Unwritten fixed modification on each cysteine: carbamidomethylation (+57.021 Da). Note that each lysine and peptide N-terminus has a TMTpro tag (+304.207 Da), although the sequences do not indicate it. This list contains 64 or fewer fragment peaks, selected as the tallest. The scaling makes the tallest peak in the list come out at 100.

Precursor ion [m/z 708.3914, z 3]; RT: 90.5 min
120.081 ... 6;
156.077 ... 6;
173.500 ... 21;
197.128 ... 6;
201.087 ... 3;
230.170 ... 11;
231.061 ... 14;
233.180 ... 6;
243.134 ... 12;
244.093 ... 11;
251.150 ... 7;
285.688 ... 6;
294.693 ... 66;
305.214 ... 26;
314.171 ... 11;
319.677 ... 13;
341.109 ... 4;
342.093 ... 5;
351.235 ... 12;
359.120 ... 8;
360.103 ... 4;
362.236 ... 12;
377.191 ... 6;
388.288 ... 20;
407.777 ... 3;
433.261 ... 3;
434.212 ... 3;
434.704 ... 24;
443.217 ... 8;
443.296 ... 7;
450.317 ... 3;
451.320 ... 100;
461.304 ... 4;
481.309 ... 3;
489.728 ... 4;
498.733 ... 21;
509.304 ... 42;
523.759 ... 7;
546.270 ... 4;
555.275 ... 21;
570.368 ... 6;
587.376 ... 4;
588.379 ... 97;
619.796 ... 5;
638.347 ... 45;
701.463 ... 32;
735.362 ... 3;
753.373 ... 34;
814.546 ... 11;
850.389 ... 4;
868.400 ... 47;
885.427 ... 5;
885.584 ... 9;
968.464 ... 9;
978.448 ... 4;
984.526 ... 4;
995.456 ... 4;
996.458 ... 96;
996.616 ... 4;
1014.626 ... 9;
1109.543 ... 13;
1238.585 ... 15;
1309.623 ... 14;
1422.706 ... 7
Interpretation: GFEDDQIEALLHK [high]
Modified residues: only the fixed ones
Molecular formula: C83[13C]14H153N19[15N]4O29
Monoisotopic mass: 2122.1556 Da
Share of listed intensity explained: 78%
Backbone bonds with an ion: 12 of 12
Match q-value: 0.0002
From protein: Presequence protease, mitochondrial (Pitrm1, A0A0G2K6D5)
Stretches of unproven order: none
Ion assignments: {"451.320": "y1", "588.379": "y2", "294.693": "y2^2+", "701.463": "y3", "351.235": "y3^2+", "814.546": "y4", "407.777": "y4^2+", "885.584": "y5", "443.296": "y5^2+", "1014.626": "y6", "362.236": "b1", "509.304": "b2", "638.347": "b3", "753.373": "b4", "868.400": "b5", "996.458": "b6", "1109.543": "b7", "1238.585": "b8", "1309.623": "b9", "1422.706": "b10", "570.368": "y2-H2O", "996.616": "y6-H2O", "735.362": "b4-H2O", "850.389": "b5-H2O", "978.448": "b6-H2O", "481.309": "a2", "968.464": "a6", "201.087": "int EA", "231.061": "int DD", "243.134": "int IE", "244.093": "int DQ", "251.150": "int LH", "314.171": "int IEA", "342.093": "int EDD-H2O", "359.120": "int DDQ", "360.103": "int EDD", "120.081": "F immonium", "305.214": "tag ion"}

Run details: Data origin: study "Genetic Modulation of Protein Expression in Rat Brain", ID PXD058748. The sample analysed here came from Rattus norvegicus. Experimental condition: material: whole brain. Proteins were cut into peptides with trypsin. Mass spectrometer Orbitrap Fusion, fragmentation HCD.